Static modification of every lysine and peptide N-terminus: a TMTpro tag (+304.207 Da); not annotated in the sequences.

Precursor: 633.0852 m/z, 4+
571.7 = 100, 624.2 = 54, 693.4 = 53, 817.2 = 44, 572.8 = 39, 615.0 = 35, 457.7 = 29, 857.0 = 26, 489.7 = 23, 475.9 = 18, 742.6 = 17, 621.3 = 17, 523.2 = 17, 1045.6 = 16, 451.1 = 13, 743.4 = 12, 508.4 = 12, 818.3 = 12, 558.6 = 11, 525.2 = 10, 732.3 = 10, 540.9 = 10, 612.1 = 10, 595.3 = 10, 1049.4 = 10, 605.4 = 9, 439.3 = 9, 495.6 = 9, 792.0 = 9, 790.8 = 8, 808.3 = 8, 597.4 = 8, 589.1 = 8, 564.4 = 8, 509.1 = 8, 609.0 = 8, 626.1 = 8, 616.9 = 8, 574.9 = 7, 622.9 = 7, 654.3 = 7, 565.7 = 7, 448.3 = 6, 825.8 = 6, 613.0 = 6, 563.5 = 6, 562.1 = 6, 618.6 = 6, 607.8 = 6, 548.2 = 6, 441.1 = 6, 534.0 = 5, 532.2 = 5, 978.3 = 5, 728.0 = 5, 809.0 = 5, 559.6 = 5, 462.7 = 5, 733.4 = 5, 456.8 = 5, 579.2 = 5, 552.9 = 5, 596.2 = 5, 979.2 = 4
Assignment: FDSYPMVLGAQHFHSGK, high, 99%
Modifications: only the fixed ones
Explained intensity: 40%
Bonds covered: 9 of 16
Protein match: E3 ubiquitin-protein ligase TRIM21 (TRIM21, P19474)
Residues: 325-341
Residues whose order the peaks leave open: F1-S3, V7-H12
Ions assigned: 571.7 [y13+++]; 693.4 [y10++ or b10++]; 817.2 [b4]; 857.0 [y13++]; 1045.6 [b6]; 451.1 [y1]; 743.4 [y11++]; 508.4 [y2]; 818.3 [b4 iso1]; 732.3 [y4]; 595.3 [y3]; 495.6 [y11+++]; 808.3 [y12++]; 654.3 [b3]; 825.8 [b12++]; 733.4 [y4 iso1]; 596.2 [y3 iso1]

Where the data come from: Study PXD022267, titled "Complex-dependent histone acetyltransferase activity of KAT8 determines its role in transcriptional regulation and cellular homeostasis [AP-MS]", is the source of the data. organism=Homo sapiens. Proteins were cut into peptides with trypsin. Fragmentation was carried out by CID, with Orbitrap Fusion Lumos as the instrument. Fragment m/z values are accurate only to about 0.5.